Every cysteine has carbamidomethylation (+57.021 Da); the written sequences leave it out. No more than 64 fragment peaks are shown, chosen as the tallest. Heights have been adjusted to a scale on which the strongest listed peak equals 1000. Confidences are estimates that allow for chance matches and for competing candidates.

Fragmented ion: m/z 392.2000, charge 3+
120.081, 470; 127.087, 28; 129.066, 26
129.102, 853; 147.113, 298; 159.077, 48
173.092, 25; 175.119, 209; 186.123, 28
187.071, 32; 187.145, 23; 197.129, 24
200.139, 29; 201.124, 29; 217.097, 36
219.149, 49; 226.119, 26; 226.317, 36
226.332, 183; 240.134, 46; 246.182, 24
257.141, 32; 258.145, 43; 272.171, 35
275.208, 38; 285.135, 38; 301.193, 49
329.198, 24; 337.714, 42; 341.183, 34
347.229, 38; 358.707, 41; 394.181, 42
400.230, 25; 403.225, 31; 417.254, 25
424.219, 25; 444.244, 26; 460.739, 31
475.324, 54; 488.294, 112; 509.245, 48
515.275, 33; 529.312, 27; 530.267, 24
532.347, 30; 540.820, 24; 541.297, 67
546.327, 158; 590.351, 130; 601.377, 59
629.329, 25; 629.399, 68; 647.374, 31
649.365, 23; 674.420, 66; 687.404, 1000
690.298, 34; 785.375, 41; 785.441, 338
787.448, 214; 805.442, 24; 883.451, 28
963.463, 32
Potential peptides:
- KGFDGSPGGPGAK, probability 45%
- ASVSPVGCVNGK, probability 5%
The evidence is split between these peptides.
Observed mass: 1173.578 Da
Peak assignments for the first candidate: immonium F (120.081) | y1-18 (129.102) | y1 (147.113) | b2 (186.123) | y2-18 (200.139) | y2-17 (201.124) | y3-17 (258.145)

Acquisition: The sample originates from Rattus norvegicus. Experimental condition: strain: Brown Norway; material: visual cortex. Proteins were subjected to digestion with trypsin. Measurements were performed with Orbitrap Exploris 480 as the instrument.